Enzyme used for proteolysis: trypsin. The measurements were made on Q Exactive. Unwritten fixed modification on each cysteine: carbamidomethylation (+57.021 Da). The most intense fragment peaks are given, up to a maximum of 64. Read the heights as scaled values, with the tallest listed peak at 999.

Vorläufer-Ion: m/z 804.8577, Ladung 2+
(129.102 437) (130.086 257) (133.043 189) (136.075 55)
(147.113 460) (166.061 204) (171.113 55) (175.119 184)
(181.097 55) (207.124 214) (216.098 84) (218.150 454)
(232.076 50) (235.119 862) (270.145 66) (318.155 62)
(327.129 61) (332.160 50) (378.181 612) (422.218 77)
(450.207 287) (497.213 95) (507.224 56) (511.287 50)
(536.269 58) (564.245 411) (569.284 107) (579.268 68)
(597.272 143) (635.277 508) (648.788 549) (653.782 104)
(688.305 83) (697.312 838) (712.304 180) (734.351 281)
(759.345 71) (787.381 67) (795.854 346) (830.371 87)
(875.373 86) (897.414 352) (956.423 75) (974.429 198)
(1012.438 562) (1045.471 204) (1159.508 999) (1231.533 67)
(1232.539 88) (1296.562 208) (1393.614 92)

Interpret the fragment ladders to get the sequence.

The precursor has m/z 804.8577 and charge 2+, which gives a neutral mass of 1607.701 Da.

y fragments, read from the C-terminus, starting with one water and one proton (19.018):
y1 147.113: +128.095 = K
y2 218.150: +71.037 = A
y3 378.181: +160.031 = C(+57.02)
y4 507.224: +129.043 = E
y5 564.245: +57.021 = G
y6 635.277: +71.032 = A
y7 734.351: +99.074 = V
y8 897.414: +163.063 = Y
y9 1012.438: +115.024 = D
y10 1159.508: +147.070 = F
y11 1296.562: +137.054 = H
y12 1393.614: +97.052 = P
MH+ minus the last y ion: 215.09 = a gap that may be N + T, or Q + S (this step gives no order)

For the b series, read from the N-terminus and start from a proton (1.007):
b ion 216.098: +215.091 = a gap that may be N + T, or Q + S (this step gives no order)
b ion 450.207: +234.109 = a gap that may be A + Y, or F + S, or H + P (this step gives no order)
b ion 597.272: +147.065 = F
b ion 712.304: +115.032 = D
b ion 875.373: +163.069 = Y
b ion 974.429: +99.056 = V
b ion 1045.471: +71.042 = A
b ion 1231.533: +186.062 = a gap that may be W, or A + D, or E + G (this step gives no order)
Last b ion to whole peptide (MH+, less water): 359.16 = a gap, left open

Putting the steps together: [215.091 Da]PHFDYVAGECAK. This is not a full sequence.

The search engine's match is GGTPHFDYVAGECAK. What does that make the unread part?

- GGT: calculated 215.091, observed 215.091
The peptide's calculated mass is 1607.704 Da.

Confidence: confident
Peak identities: y1-H2O at 129.102; y1-NH3 at 130.086; imm C(cam) at 133.043; imm Y at 136.075; y1 at 147.113; int(VA) at 171.113; int(PH-CO) at 207.124; b3 at 216.098; y2 at 218.150; int(CA) at 232.076; int(PH) at 235.119; y3 at 378.181; b5 at 450.207; int(PHFD) at 497.213; y4 at 507.224; y5 at 564.245; a6 at 569.284; b6-H2O at 579.268; b6 at 597.272; y6 at 635.277; y11++ at 648.788; y12-H2O++ at 688.305; y12++ at 697.312; b7 at 712.304; y7 at 734.351; int(PHFDYV) at 759.345; prec-H2O++ at 795.854; b8 at 875.373; y8 at 897.414; b9-H2O at 956.423; b9 at 974.429; y9 at 1012.438; b10 at 1045.471; y10 at 1159.508; b12 at 1231.533; b12 isotope at 1232.539; y11 at 1296.562; y12 at 1393.614